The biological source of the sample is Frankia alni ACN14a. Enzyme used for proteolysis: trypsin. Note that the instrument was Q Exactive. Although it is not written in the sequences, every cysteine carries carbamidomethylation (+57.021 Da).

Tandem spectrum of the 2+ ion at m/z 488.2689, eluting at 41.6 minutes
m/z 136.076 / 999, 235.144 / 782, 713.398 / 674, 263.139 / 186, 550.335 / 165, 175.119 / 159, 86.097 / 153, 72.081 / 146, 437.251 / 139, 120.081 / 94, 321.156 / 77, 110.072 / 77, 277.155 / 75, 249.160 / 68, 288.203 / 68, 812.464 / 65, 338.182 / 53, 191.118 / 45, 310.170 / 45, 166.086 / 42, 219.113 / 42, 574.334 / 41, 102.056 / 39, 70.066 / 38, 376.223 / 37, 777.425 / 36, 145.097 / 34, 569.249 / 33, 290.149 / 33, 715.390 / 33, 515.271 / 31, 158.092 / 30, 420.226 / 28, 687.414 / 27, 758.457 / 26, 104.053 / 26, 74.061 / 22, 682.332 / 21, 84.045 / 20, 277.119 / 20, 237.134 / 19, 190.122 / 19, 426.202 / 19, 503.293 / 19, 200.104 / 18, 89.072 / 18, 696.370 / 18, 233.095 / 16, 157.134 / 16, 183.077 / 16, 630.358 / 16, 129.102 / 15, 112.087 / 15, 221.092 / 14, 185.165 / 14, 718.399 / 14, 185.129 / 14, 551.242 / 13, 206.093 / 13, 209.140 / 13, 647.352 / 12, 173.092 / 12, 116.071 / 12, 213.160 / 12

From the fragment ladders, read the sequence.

The precursor is at m/z 488.2689, its charge is 2+, and its neutral mass is 974.523 Da.

The y-ion series, read from the C-terminus, with a start of 19.018 (water plus a proton):
y1 175.119: +156.101 = R
y2 338.182: +163.063 = Y
y3 437.251: +99.069 = V
y4 550.335: +113.084 = L/I
y5 713.398: +163.063 = Y
y6 812.464: +99.066 = V
From the final y ion to the full peptide (MH+): 163.07 = Y

b ladder, starting at 1.007 for a proton, read from the N-terminus:
b2 263.139: +262.132 = a mass that would fit V + Y
b3 426.202: +163.063 = Y

The assignment is YVYLVYR, and calculation gives its mass as 974.523 Da. The ladders do not distinguish L from I.

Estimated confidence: very high, 99%
Matched peaks: 72.081 = imm(V); 86.097 = imm(L/I); 112.087 = imm(R-NH3); 136.076 = imm(Y); 158.092 = y1-NH3; 175.119 = y1; 185.165 = internal LV-CO; 213.160 = internal LV; 235.144 = a2; 249.160 = internal YL-CO; 263.139 = b2; 277.155 = internal YL; 321.156 = y2-NH3; 338.182 = y2; 376.223 = internal VYL; 420.226 = y3-NH3; 426.202 = b3; 437.251 = y3; 550.335 = y4; 696.370 = y5-NH3; 713.398 = y5; 812.464 = y6
Probably mixed in: AFALATVAGR, charge 2, m/z 488.78; its peaks: 219.113 = b2; 290.149 = b3; 503.293 = y5; 574.334 = y6; 687.414 = y7; 758.457 = y8